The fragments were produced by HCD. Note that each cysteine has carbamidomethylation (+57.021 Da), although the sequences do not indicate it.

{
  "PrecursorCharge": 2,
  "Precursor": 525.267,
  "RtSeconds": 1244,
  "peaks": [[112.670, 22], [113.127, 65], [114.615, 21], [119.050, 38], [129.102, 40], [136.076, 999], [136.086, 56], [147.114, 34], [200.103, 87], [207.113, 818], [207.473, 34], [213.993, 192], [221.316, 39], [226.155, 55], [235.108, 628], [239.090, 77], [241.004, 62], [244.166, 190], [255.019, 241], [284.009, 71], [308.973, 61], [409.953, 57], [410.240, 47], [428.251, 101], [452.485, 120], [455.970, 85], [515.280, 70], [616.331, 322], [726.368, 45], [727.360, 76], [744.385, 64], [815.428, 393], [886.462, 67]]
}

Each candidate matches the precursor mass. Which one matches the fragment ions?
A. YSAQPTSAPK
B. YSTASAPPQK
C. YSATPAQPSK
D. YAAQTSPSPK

The answer is D, YAAQTSPSPK. b and y ions matched: 3 for A, 2 for B, 2 for C and 9 for D.

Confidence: 99%
Annotation:
136.076: imm Y
207.113: a2
235.108: b2
815.428: y8
616.331: y6
244.166: y2
428.251: y4
200.103: int. AQ
727.360: y7-17
515.280: y5
886.462: y9
744.385: y7
226.155: y2-18
410.240: y4-18
129.102: y1-18
147.114: y1